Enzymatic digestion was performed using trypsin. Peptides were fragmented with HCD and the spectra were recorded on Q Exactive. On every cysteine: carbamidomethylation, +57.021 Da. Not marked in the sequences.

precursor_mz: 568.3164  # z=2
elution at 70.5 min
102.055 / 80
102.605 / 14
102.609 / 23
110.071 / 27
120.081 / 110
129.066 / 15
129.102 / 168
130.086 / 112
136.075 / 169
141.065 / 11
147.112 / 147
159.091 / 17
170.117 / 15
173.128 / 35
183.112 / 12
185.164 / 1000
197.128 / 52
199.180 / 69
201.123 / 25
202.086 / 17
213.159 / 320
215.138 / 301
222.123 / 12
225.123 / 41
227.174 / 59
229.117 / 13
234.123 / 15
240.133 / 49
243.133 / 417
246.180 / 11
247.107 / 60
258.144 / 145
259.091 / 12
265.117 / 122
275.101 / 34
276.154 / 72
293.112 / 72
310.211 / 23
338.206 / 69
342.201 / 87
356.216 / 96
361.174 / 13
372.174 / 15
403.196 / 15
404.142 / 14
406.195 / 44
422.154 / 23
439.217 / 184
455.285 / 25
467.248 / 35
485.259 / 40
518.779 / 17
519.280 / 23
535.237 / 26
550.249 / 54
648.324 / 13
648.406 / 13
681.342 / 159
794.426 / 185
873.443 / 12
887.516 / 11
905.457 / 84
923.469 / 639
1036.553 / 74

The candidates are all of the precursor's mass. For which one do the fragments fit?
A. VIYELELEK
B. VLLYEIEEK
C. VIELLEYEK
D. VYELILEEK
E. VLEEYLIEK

C, which is VIELLEYEK. Series b and y, matched ions: 6 for A, 6 for B, 11 for C, 4 for D and 8 for E.

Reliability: 99%
Fragment annotation: immonium E 102.055, y(1)-H2O 129.102, y(1)-NH3 130.086, immonium Y 136.075, y(1) 147.112, a(2) 185.164, internal LL-CO 199.180, b(2) 213.159, internal IE-CO 215.138, internal IE-H2O 225.123, internal LL 227.174, internal IE 243.133, y(2)-H2O 258.144, internal EY-CO 265.117, internal EY-H2O 275.101, y(2) 276.154, internal EY 293.112, internal IEL-H2O 338.206, b(3) 342.201, internal IEL 356.216, internal EYE-H2O 404.142, internal LEY 406.195, internal EYE 422.154, y(3) 439.217, b(4) 455.285, internal ELLE 485.259, y(8)++ 518.779, internal LLEY 519.280, internal LEYE 535.237, y(4)-H2O 550.249, y(5) 681.342, y(6) 794.426, y(7)-H2O 905.457, y(7) 923.469, y(8) 1036.553